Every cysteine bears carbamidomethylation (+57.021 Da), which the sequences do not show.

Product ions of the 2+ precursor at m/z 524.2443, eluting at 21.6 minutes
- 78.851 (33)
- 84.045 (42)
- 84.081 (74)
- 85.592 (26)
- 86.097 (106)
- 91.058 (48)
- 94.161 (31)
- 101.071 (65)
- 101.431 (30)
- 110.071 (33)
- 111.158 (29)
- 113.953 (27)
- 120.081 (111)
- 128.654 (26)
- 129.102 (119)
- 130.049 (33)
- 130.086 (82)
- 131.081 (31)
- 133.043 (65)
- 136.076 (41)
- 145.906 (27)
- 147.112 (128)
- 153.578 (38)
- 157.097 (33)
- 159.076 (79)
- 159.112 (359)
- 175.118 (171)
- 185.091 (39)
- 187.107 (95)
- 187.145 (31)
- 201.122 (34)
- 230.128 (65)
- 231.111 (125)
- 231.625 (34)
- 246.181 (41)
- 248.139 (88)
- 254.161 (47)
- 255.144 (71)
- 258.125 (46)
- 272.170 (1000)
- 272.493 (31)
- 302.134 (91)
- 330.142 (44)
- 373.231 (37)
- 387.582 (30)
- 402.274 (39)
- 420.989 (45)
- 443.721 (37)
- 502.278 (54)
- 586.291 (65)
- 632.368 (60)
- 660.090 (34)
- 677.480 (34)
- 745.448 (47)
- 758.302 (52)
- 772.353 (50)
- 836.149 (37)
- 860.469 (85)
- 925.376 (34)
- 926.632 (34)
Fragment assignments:
y_1: 175.118
y_2: 272.170
y_5: 586.291
y_7: 772.353
y_2-H2O: 254.161
y_2-NH3: 255.144
b_2-H2O: 258.125
b_3-NH3: 330.142
b_7-H2O: 758.302
a_1: 101.071
a_2: 248.139
Imm-Q-NH3: 84.045
Imm-F: 120.081
Top candidate: QFADAQDPR - 0.98
PTMs: none; Formula: C44H66N14O16; Calculated monoisotopic mass: 1046.4781 Da; Precursor error: -3.9 ppm; Share of listed intensity explained: 41%; Backbone bonds with an ion: 4 of 8; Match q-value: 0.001; Observed mass: 1046.474 Da

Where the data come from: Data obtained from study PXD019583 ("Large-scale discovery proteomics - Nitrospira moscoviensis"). This sample is of Nitrospira moscoviensis origin. Digestion protease: trypsin. Spectrometer: Q Exactive.